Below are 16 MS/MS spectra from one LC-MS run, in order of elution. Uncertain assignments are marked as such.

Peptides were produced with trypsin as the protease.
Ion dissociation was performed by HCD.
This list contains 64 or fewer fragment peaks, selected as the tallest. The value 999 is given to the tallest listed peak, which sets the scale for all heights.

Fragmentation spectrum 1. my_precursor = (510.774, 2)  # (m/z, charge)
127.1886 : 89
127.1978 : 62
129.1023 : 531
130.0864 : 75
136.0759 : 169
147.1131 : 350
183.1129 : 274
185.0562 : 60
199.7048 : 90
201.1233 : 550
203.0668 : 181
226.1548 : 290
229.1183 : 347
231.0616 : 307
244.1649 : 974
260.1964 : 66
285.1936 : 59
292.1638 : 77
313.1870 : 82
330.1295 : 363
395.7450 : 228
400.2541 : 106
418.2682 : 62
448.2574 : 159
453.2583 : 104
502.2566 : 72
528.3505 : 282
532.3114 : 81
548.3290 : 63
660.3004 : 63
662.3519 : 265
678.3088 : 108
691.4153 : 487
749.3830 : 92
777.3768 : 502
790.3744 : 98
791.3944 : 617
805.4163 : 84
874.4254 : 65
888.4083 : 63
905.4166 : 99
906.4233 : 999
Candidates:
1. DDVYKGVPK (99%)
Annotation: {"y2": 244.1649, "y1-H2O": 129.1023, "b7": 777.3768, "y6": 691.4153, "b3": 330.1295, "y1": 147.1131, "b2": 231.0616, "y2-H2O": 226.1548, "y5": 528.3505, "y7++": 395.7450, "a2": 203.0668, "imm Y": 136.0759, "internal VYKG": 448.2574, "b6": 678.3088, "y4": 400.2541, "y8++": 453.2583, "a7": 749.3830, "internal YK": 292.1638, "y1-NH3": 130.0864, "precursor-NH3++": 502.2566, "b8": 874.4254, "b6-H2O": 660.3004, "internal KGV": 285.1936}

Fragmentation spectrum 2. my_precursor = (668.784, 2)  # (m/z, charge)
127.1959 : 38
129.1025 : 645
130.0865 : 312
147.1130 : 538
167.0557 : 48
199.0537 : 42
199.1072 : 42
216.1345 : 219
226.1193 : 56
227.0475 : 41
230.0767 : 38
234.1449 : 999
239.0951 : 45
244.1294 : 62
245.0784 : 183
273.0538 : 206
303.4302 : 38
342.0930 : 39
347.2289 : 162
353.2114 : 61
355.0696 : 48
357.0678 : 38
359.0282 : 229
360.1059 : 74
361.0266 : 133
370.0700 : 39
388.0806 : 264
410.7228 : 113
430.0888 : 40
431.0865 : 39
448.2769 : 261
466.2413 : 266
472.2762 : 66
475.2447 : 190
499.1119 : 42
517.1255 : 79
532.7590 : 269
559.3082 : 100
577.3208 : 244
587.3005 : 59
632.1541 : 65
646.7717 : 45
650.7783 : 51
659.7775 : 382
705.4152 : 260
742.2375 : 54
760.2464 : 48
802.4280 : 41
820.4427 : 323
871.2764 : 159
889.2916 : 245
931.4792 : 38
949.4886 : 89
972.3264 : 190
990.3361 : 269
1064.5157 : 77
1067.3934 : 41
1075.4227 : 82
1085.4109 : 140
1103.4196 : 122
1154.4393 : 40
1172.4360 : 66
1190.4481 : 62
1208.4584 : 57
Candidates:
1. C(+39.99)EDEDKETLSK (75%)
Annotation: {"y2": 234.1449, "y1-H2O": 129.1025, "y1": 147.1130, "precursor-H2O++": 659.7775, "y7": 820.4427, "y1-NH3": 130.0865, "y9++": 532.7590, "b8": 990.3361, "y8-H2O++": 466.2413, "b3": 388.0806, "y4": 448.2769, "y6": 705.4152, "b7": 889.2916, "y5": 577.3208, "y2-H2O": 216.1345, "b2": 273.0538, "b8-H2O": 972.3264, "y8++": 475.2447, "internal ED": 245.0784, "y3": 347.2289, "b7-H2O": 871.2764, "b9-H2O": 1085.4109, "b9": 1103.4196, "y7++": 410.7228, "y5-H2O": 559.3082, "y8": 949.4886, "a9": 1075.4227, "b4": 517.1255, "y9": 1064.5157, "internal DED": 360.1059, "internal KETL": 472.2762, "b10-H2O": 1172.4360, "b5": 632.1541, "internal DK": 244.1294, "b10": 1190.4481, "y6++": 353.2114, "b6-H2O": 742.2375, "b6": 760.2464, "b4-H2O": 499.1119, "y7-H2O": 802.4280, "b3-H2O": 370.0700, "internal DED-H2O": 342.0930, "y8-H2O": 931.4792}

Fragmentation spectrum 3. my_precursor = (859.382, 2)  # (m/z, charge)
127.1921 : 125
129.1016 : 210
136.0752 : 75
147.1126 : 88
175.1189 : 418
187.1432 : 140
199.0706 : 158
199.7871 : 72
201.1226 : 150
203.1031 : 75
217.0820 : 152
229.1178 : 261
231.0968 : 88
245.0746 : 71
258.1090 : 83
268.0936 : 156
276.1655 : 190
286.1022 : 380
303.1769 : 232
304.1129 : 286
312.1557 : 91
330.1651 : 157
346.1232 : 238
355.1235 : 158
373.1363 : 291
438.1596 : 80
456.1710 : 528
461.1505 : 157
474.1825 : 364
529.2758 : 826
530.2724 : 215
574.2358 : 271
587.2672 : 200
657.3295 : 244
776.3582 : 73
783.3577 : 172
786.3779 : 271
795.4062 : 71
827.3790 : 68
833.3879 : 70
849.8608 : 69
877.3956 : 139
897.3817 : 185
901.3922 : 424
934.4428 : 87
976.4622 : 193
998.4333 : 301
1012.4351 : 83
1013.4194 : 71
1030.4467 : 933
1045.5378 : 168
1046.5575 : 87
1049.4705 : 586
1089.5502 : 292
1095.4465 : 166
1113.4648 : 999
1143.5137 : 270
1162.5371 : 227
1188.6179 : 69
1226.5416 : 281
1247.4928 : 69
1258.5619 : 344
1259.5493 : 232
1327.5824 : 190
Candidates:
1. IDTEDIEDEQPEQR at M+1 (99%)
Annotation: {"y8": 1030.4467, "y4": 529.2758, "y7": 901.3922, "y1": 175.1189, "y10": 1258.5619, "internal DEQ": 373.1363, "b5": 574.2358, "y6": 786.3779, "y9": 1143.5137, "b2": 229.1178, "y5": 657.3295, "internal DTE": 346.1232, "y2": 303.1769, "internal DEQ-H2O": 355.1235, "b3": 330.1651, "internal DTED": 461.1505, "a2": 201.1226, "b3-H2O": 312.1557, "y8-H2O": 1012.4351, "y8-NH3": 1013.4194, "precursor-H2O++": 849.8608}

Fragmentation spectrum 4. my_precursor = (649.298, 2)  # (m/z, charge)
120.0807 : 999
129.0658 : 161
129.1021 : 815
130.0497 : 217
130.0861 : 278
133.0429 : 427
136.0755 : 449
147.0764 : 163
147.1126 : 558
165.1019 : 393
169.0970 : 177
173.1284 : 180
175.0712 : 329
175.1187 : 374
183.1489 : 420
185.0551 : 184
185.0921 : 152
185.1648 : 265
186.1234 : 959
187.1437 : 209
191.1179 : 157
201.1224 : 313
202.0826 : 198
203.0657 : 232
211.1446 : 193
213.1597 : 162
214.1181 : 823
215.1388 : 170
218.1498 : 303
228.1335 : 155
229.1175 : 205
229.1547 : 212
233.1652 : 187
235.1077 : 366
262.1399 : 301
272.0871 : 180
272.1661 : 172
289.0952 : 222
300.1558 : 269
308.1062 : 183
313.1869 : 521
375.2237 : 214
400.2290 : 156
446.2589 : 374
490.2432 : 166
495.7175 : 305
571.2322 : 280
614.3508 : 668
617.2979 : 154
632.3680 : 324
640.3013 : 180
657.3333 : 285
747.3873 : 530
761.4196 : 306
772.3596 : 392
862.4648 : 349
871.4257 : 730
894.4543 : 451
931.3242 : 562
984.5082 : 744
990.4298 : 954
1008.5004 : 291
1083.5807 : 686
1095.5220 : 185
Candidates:
1. DSSNFDSVALDK (99%)
Annotation: {"imm F": 120.0807, "y1-H2O": 129.1021, "y6-H2O": 614.3508, "y1": 147.1126, "y7": 747.3873, "y8": 894.4543, "y4": 446.2589, "a2": 175.0712, "y6": 632.3680, "y2": 262.1399, "y9": 1008.5004, "y1-NH3": 130.0861, "internal ALD": 300.1558, "b2": 203.0657, "y3": 375.2237, "y10": 1095.5220, "b2-H2O": 185.0551, "b3-H2O": 272.0871}

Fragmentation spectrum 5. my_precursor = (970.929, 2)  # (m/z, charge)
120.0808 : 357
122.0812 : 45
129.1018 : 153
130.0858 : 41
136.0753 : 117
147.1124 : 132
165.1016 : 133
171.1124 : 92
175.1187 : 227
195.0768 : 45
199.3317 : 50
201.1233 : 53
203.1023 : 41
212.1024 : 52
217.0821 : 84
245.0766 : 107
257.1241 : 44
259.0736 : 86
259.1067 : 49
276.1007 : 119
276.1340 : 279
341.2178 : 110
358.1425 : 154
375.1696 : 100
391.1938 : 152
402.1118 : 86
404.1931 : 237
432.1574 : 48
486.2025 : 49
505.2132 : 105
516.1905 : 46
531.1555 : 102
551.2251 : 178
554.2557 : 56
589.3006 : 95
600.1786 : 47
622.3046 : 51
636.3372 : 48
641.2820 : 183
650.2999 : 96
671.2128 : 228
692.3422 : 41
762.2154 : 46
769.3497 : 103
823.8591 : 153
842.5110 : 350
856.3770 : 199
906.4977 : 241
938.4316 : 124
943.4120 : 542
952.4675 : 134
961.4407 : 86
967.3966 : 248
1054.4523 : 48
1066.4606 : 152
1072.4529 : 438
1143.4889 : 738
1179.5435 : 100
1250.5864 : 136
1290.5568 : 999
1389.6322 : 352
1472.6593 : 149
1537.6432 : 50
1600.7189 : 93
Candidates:
1. FQQM(+15.99)VFAESSQSYSER at M+1 (99%)
Annotation: {"y11": 1290.5568, "y10": 1143.4889, "y8": 943.4120, "y9": 1072.4529, "imm F": 120.0808, "y12": 1389.6322, "b2": 276.1340, "b3": 404.1931, "y1": 175.1187, "y7": 856.3770, "y5": 641.2820, "b4": 551.2251, "y14-H2O++": 823.8591, "b9-H2O": 1066.4606, "y3": 391.1938, "y13-CH4SO": 1472.6593, "precursor-CH4SO++": 938.4316, "internal QM(+15.99)": 276.1007, "imm Y": 136.0753, "y6": 769.3497, "internal QM(+15.99)V": 375.1696, "b5": 650.2999, "y14-CH4SO": 1600.7189, "internal ES": 217.0821, "y4": 554.2557, "a5": 622.3046, "b2-NH3": 259.1067, "y9-H2O": 1054.4523, "internal QQ": 257.1241}

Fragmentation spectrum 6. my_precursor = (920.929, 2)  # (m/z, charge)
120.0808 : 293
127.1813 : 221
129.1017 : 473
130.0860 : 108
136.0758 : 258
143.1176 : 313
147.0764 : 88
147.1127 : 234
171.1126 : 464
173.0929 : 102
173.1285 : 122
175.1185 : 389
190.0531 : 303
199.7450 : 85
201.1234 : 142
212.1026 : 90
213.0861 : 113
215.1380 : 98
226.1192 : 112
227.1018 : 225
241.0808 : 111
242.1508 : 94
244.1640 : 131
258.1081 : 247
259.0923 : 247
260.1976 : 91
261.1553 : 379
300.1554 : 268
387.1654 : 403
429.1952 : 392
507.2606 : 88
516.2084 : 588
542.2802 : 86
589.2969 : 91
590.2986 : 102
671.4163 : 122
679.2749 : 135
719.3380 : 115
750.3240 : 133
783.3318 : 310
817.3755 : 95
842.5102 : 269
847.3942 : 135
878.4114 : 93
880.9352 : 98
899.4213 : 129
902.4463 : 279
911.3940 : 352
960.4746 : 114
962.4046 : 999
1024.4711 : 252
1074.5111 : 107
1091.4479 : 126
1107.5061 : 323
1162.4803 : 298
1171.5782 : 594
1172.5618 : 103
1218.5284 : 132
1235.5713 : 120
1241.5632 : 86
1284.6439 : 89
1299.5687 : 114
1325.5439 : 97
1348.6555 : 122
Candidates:
1. AVEELQM(+15.99)LQEM(+31.99)MVNK (50%)
2. AVEELQM(+15.99)LQEMM(+31.99)VNK (35%)
The fragments leave the site open.
Annotation for the leading candidate: {"y1-H2O": 129.1017, "b2": 171.1126, "b4": 429.1952, "y2": 261.1553, "y7": 911.3940, "a2": 143.1176, "y6": 783.3318, "b3": 300.1554, "y8": 1024.4711, "y1": 147.1127, "y11-CH4SO": 1348.6555, "y10-CH4SO": 1235.5713, "y10": 1299.5687, "y1-NH3": 130.0860, "b7": 817.3755, "b5": 542.2802}

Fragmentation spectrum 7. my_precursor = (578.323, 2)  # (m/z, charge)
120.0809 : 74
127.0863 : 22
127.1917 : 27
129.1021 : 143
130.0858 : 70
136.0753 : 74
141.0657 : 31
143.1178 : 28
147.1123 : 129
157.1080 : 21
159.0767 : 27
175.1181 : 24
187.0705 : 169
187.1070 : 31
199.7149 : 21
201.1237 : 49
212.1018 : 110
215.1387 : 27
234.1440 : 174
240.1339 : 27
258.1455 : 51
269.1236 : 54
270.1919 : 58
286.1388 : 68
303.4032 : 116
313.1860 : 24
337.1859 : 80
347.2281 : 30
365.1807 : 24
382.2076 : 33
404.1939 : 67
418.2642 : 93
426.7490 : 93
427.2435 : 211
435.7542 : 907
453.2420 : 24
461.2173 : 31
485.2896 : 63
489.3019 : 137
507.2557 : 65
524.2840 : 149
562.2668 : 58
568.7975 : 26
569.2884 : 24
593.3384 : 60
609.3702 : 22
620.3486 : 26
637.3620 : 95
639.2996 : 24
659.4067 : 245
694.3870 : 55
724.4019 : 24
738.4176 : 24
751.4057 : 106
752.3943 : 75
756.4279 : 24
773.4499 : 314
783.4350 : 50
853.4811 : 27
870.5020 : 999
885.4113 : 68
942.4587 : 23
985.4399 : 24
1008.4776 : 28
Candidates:
1. ADVPNGLAAISK (50%)
2. ADVPNGLAALSK (50%)
Leucine and isoleucine cannot be told apart here.
Annotation for the leading candidate: {"y9": 870.5020, "y9++": 435.7542, "y8": 773.4499, "y7": 659.4067, "y9-NH3++": 427.2435, "y2": 234.1440, "b2": 187.0705, "internal PNGLAA": 524.2840, "y1-H2O": 129.1021, "y5": 489.3019, "y1": 147.1123, "internal PN": 212.1018, "y9-H2O++": 426.7490, "y4": 418.2642, "y1-NH3": 130.0858, "b3": 286.1388, "y10++": 485.2896, "internal PNG": 269.1236, "a3": 258.1455, "internal IS": 201.1237, "internal PNGL": 382.2076, "y3": 347.2281, "a2": 159.0767, "y9-NH3": 853.4811, "internal PNGLA": 453.2420, "b4-H2O": 365.1807, "y8-NH3": 756.4279, "internal GLAA": 313.1860}

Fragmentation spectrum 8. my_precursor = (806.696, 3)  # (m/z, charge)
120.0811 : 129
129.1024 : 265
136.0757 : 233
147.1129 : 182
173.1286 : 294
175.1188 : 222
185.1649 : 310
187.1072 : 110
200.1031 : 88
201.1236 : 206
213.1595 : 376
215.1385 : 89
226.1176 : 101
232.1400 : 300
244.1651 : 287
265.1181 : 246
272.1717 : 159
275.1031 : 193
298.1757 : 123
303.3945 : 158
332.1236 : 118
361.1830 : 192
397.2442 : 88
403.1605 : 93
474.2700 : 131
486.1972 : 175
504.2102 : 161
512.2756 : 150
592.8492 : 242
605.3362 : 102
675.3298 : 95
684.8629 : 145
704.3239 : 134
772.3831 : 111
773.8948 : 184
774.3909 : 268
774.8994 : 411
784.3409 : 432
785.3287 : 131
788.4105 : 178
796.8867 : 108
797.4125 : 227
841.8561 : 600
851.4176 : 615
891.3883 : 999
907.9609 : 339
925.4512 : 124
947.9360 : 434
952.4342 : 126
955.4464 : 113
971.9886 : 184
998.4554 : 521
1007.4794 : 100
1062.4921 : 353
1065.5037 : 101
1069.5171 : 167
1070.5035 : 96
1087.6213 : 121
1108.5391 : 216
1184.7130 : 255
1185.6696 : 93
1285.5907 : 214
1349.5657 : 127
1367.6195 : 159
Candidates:
1. EYGATIVDC(+57.02)GTSAEDREATSQR at M+2 (90%)
Annotation: {"y16++": 891.3883, "y15++": 841.8561, "y18++": 998.4554, "y17++": 947.9360, "y14++": 784.3409, "y20++": 1062.4921, "a2": 265.1181, "imm Y": 136.0757, "y1": 175.1188, "b2-H2O": 275.1031, "b5-H2O": 504.2102, "y13++": 704.3239, "b3-H2O": 332.1236, "b4-H2O": 403.1605}

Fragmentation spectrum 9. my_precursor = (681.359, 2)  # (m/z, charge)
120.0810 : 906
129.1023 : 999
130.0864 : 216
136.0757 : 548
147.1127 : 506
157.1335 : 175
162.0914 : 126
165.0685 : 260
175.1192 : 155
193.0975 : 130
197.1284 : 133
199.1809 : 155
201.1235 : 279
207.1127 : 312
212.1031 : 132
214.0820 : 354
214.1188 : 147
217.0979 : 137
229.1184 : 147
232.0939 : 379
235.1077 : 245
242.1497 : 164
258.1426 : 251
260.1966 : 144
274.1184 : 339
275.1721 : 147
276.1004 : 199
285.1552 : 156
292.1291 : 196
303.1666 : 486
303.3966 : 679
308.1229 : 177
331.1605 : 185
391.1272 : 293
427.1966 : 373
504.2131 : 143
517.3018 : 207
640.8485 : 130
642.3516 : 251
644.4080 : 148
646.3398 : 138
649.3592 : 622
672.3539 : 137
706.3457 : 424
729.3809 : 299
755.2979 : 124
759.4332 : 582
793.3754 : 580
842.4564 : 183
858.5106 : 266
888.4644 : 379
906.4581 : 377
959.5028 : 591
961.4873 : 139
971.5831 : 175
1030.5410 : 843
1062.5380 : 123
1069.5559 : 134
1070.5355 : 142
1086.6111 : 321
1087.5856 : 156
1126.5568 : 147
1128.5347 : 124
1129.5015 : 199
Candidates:
1. SSGVAAELEEQIK at M+1 (90%)
Annotation: {"y1-H2O": 129.1023, "y9": 1030.5410, "y8": 959.5028, "y1": 147.1127, "a4": 303.1666, "b3": 232.0939, "y7": 888.4644, "b3-H2O": 214.0820, "y1-NH3": 130.0864, "y4": 517.3018, "b4": 331.1605, "internal VAA": 242.1497, "y2": 260.1966, "y5": 646.3398}

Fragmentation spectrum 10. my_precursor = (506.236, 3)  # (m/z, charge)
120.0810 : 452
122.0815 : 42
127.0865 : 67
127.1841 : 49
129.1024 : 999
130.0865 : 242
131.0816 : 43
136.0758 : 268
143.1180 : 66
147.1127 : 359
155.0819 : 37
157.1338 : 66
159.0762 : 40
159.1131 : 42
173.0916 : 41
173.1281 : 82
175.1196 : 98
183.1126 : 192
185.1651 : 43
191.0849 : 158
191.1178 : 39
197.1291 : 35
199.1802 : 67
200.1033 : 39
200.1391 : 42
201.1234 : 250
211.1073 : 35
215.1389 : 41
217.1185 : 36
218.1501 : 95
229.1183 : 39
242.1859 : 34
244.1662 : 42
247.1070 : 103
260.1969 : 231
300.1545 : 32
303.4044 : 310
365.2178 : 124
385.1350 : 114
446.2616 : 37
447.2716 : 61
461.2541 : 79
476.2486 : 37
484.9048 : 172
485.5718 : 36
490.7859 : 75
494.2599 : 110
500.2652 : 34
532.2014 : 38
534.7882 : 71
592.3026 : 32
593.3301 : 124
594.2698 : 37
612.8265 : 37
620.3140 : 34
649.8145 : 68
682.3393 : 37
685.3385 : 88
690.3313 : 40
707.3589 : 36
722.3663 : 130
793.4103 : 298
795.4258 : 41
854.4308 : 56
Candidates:
1. M(+15.99)ADDFKGE(+14.02)VEFAK (80%)
Annotation: {"y1-H2O": 129.1024, "imm F": 120.0810, "y1": 147.1127, "y7": 793.4103, "y2-NH3": 201.1234, "y1-NH3": 130.0865, "y3++": 183.1126, "precursor-CH4SO+++": 484.9048, "a2": 191.0849, "y3": 365.2178, "y5": 593.3301, "b4-CH4SO": 385.1350, "y4": 494.2599, "y2": 218.1501, "y12++": 685.3385, "y8++": 461.2541, "y9++": 534.7882, "y11++": 649.8145, "y2-H2O": 200.1391, "internal VE": 229.1183, "b5-CH4SO": 532.2014, "y4-H2O": 476.2486, "b2-CH4SO": 155.0819, "internal VE-H2O": 211.1073, "internal GE(+14.02)V": 300.1545, "y10++": 592.3026}

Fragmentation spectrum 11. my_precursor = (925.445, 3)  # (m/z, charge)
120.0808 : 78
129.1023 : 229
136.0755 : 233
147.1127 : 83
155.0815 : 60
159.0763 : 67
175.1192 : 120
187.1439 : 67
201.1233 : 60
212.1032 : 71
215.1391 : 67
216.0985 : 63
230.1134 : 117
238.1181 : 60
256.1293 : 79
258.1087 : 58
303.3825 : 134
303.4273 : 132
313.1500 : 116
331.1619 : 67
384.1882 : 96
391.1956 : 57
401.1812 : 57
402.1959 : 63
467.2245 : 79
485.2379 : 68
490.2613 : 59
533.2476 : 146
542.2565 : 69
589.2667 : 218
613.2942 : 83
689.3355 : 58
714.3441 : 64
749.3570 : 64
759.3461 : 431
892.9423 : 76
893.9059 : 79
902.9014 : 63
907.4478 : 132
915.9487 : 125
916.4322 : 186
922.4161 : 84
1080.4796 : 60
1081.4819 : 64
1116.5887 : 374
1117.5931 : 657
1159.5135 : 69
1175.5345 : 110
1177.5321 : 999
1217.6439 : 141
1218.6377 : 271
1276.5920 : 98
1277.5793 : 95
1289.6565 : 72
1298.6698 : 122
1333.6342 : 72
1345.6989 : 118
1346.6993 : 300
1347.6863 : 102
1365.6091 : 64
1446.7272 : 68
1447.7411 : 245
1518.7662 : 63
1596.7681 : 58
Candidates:
1. TIKIETEDSSTQYVPGTYPEPC(+57.02)TR at M+2 (85%)
Annotation: {"y10": 1177.5321, "y6": 759.3461, "imm Y": 136.0755, "y10++": 589.2667, "y4": 533.2476, "y1": 175.1192, "y11": 1276.5920, "y7": 922.4161, "internal PGT": 256.1293, "b12": 1333.6342, "y10-H2O": 1159.5135, "b2": 215.1391, "a2": 187.1439, "y9 iso1": 1081.4819, "internal PGT-H2O": 238.1181, "y9": 1080.4796, "internal QYV": 391.1956}

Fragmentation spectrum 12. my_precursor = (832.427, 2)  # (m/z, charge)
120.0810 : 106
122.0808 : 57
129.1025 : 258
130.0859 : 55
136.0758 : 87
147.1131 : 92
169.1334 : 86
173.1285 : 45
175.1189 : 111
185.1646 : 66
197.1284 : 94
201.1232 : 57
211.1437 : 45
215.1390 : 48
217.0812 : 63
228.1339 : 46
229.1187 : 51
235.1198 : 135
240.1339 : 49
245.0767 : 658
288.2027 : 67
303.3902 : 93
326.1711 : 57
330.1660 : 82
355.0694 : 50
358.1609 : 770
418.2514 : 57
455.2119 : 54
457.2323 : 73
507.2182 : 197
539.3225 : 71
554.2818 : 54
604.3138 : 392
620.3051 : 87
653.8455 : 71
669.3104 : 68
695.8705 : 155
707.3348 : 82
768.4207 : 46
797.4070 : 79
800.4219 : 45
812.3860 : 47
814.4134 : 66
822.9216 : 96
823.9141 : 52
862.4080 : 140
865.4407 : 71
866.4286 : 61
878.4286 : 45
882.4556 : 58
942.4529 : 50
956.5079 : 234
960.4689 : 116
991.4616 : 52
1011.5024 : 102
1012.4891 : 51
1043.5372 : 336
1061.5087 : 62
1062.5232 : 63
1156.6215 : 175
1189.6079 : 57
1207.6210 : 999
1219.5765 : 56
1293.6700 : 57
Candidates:
1. DELVPVEEVDKYTK (99%)
Annotation: {"y10": 1207.6210, "b3": 358.1609, "b2": 245.0767, "y10++": 604.3138, "y1-H2O": 129.1025, "y8": 1011.5024, "internal VP": 197.1284, "y1": 147.1131, "imm Y": 136.0758, "internal VP-CO": 169.1334, "a3": 330.1660, "b4": 457.2323, "y11++": 653.8455, "y4": 539.3225, "internal PVEEVD": 669.3104, "a2": 217.0812, "y7": 882.4556, "y10-H2O": 1189.6079, "internal PVE": 326.1711, "internal VE-CO": 201.1232, "y1-NH3": 130.0859, "b5": 554.2818, "internal PVEE": 455.2119, "precursor-NH3++": 823.9141, "internal VE": 229.1187}

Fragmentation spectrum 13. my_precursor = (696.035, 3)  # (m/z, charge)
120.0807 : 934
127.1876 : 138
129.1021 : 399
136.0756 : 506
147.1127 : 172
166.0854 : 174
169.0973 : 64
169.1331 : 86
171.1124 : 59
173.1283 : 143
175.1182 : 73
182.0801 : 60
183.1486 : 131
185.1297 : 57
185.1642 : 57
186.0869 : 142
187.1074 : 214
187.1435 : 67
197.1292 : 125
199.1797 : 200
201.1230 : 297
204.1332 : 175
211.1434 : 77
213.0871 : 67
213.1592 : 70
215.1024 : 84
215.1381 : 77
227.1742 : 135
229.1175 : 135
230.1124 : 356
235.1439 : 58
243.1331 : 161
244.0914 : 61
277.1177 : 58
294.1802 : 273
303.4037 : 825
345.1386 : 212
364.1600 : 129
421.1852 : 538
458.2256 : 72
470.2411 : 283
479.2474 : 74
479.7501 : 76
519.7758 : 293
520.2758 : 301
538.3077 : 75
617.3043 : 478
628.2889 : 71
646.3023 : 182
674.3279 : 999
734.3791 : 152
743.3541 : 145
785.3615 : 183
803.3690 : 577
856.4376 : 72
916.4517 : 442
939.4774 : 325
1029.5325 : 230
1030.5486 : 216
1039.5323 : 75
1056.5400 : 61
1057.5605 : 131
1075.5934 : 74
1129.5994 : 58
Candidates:
1. TQDITSPITVLLEGPVGC(+57.02)GK at M+1 (99%)
Annotation: {"y7": 674.3279, "y8": 803.3690, "y4": 421.1852, "y6": 617.3043, "y9": 916.4517, "y1-H2O": 129.1021, "b2": 230.1124, "b9-H2O": 939.4774, "internal TV": 201.1230, "y10": 1029.5325, "y2-NH3": 187.1074, "b3": 345.1386, "internal LL-CO": 199.1797, "y8-H2O": 785.3615, "b6": 646.3023, "y2": 204.1332, "y1": 147.1127, "internal LE": 243.1331, "b7": 743.3541, "internal TV-CO": 173.1283, "internal DI": 229.1175, "internal LL": 227.1742, "internal PI-CO": 183.1486, "y3": 364.1600, "internal PV": 197.1292, "internal PV-CO": 169.1331, "internal IT": 215.1381, "internal PI": 211.1434, "b10-NH3": 1039.5323, "b8": 856.4376, "b4": 458.2256, "b6-H2O": 628.2889, "internal VL": 213.1592, "internal IT-CO": 187.1435, "b2-NH3": 213.0871, "internal QD": 244.0914, "internal VL-CO": 185.1642}

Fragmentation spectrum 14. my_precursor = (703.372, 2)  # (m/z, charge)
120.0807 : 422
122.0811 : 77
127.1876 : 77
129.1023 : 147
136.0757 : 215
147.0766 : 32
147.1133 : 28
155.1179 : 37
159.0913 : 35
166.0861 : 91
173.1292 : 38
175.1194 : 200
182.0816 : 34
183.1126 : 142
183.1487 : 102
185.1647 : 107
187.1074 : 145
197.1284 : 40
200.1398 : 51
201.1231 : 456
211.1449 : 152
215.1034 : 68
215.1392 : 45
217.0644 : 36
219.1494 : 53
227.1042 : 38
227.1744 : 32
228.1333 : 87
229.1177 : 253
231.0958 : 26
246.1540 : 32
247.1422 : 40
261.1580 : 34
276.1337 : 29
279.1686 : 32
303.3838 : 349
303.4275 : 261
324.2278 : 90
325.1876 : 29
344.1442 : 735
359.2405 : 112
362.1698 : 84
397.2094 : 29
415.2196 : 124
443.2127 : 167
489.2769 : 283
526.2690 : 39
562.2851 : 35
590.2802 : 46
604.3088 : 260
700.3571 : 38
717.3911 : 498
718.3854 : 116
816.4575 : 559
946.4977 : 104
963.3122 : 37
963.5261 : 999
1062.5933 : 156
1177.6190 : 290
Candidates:
1. N(+0.98)LDVFVLDNSLR (98%)
Annotation: {"y8": 963.5261, "b3": 344.1442, "y7": 816.4575, "y6": 717.3911, "a2": 201.1231, "imm F": 120.0807, "y10": 1177.6190, "y4": 489.2769, "y5": 604.3088, "b2": 229.1177, "y1": 175.1194, "b4": 443.2127, "y9": 1062.5933, "internal DV-CO": 187.1074, "a4": 415.2196, "y8-NH3": 946.4977, "internal DVF": 362.1698, "internal DV": 215.1034, "internal VF-CO": 219.1494, "b5": 590.2802, "internal VF": 247.1422, "y6-NH3": 700.3571, "a5": 562.2851}

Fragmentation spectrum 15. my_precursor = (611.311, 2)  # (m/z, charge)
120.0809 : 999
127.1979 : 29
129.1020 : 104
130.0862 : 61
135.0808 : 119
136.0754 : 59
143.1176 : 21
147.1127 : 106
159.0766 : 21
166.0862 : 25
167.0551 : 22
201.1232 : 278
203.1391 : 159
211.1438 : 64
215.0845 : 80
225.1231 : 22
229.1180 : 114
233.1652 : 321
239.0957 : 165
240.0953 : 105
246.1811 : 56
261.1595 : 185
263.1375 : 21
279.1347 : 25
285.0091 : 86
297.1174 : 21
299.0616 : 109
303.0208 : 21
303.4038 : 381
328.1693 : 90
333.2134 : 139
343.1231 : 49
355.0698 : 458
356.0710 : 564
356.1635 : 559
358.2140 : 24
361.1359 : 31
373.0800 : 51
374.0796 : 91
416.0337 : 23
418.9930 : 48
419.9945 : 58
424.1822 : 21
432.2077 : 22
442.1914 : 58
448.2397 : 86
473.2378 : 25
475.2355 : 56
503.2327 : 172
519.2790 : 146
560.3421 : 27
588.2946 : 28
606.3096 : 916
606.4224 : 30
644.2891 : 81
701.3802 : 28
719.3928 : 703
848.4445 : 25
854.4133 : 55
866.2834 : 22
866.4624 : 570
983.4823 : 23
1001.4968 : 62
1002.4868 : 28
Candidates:
1. C(+39.99)VIFLSADSVK (70%)
Annotation: {"imm F": 120.0809, "y6": 606.3096, "y7": 719.3928, "y8": 866.4624, "b3": 356.1635, "internal IF-CO": 233.1652, "internal LS": 201.1232, "internal IF": 261.1595, "b4": 503.2327, "y5": 519.2790, "y3": 333.2134, "y1": 147.1127, "y1-H2O": 129.1020, "a3": 328.1693, "y4": 448.2397, "a2": 215.0845, "y1-NH3": 130.0862, "a4": 475.2355, "y2": 246.1811, "internal SADS": 361.1359, "y7-H2O": 701.3802, "y6-H2O": 588.2946, "y8-H2O": 848.4445, "internal SA": 159.0766}

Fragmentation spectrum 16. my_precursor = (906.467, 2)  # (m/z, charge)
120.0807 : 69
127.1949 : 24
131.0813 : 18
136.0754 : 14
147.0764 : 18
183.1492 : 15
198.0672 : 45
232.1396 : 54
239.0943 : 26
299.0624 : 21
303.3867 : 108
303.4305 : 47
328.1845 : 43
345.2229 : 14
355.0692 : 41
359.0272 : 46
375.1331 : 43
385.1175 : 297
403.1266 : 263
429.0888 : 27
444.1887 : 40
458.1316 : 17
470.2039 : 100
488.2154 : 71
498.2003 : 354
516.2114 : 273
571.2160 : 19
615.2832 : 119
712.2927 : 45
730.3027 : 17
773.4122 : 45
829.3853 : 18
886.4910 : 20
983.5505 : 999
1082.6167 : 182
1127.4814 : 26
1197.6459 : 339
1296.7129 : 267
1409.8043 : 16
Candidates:
1. C(+39.99)TGTIVDVPIGEELLGR (70%)
Annotation: {"y9": 983.5505, "b5-H2O": 498.2003, "y11": 1197.6459, "b4-H2O": 385.1175, "b5": 516.2114, "y12": 1296.7129, "b4": 403.1266, "y10": 1082.6167, "b6": 615.2832, "a5": 488.2154, "y2": 232.1396, "b7-H2O": 712.2927, "y7": 773.4122, "internal IVD": 328.1845, "a4": 375.1331, "y8": 886.4910, "b7": 730.3027, "y13": 1409.8043, "y3": 345.2229}